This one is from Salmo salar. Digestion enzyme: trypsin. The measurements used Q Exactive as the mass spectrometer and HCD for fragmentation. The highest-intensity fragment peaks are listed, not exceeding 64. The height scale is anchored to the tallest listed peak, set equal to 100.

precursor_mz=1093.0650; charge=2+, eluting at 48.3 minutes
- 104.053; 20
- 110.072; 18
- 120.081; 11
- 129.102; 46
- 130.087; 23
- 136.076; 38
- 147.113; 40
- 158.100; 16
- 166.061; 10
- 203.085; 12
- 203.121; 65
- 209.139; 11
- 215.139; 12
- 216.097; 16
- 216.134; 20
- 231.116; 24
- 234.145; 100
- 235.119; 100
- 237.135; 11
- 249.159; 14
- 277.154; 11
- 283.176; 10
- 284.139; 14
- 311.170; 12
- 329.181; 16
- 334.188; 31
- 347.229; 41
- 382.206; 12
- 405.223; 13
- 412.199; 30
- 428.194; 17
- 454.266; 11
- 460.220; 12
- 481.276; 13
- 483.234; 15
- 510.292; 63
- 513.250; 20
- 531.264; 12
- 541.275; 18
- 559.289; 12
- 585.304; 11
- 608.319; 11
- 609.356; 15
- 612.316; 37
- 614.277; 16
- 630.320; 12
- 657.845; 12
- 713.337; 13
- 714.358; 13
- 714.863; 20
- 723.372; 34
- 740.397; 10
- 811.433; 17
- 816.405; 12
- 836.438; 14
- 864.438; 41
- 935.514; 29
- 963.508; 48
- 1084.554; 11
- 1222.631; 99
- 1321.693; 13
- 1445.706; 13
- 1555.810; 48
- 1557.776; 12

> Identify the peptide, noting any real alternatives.
MVGGTLAPHVPWQAMVYLSK
Estimated confidence: confident
Next best: none found

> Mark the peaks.
y1 +K (147.113) | y2 +S (234.145) | y3 +L (347.229) | y4 +Y (510.292) | y5 +V (609.356) | y6 +M (740.397) | y7 +A (811.433) | y10 +PWQ (1222.631) | y11 +V (1321.693) | y13 +PH (1555.810) | b2 +MV (231.116) | b6 (559.289) | b7 +A (630.320) | b9 +PH (864.438) | b10 +V (963.508) | b14++ (723.372) | y1-H2O (129.102) | y1-NH3 (130.087) | y2-H2O (216.134) | b5-H2O (428.194) | b6-H2O (541.275) | b7-H2O (612.316) | b14-H2O++ (714.358) | b14-NH3++ (714.863) | a2 (203.121) | a9 (836.438) | a10 (935.514) | precursor-NH3++ (1084.554) | int. AM (203.085) | int. HV-CO (209.139) | int. TL (215.139) | int. GGT (216.097) | int. PH (235.119) | int. HV (237.135) | int. YL-CO (249.159) | int. YL (277.154) | int. PW (284.139) | int. GGTL (329.181) | int. PHV (334.188) | int. APHV (405.223) | int. PWQ (412.199) | int. PWQA (483.234) | int. PWQAM (614.277) | M immonium (104.053) | H immonium (110.072) | Y immonium (136.076)

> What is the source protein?
Haptoglobin (hp, A0A1S3PTD3), residues 46 to 65; the same sequence is also encoded elsewhere (other genes: 1).

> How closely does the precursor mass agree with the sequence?
Theoretical m/z 1093.0685; mass error -3.2 ppm.

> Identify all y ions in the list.
y1, y2, y3, y4, y5, y6, y7, y10, y11 and y13.

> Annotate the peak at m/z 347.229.
The identity of the m/z 347.229 peak is y3: the last 3 residues (LSK), charge 1+.